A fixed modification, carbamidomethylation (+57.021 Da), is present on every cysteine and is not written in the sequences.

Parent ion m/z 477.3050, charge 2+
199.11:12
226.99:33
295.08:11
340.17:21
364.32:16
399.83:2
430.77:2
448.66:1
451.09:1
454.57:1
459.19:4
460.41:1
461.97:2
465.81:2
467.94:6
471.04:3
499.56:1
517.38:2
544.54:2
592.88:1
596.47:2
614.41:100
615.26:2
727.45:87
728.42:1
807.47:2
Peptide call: no reliable match
Observed mass: 952.595 Da

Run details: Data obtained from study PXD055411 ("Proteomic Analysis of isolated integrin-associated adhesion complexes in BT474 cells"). Organism of origin: Homo sapiens. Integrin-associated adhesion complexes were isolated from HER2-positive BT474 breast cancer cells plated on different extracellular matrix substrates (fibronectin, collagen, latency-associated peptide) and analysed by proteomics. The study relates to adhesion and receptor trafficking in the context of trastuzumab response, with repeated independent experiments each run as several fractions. Recorded for this sample: strain: BT474; material: isolated integrin-associated adhesion complexes. Acquired on LTQ FT. Fragment tolerance: 0.5 m/z.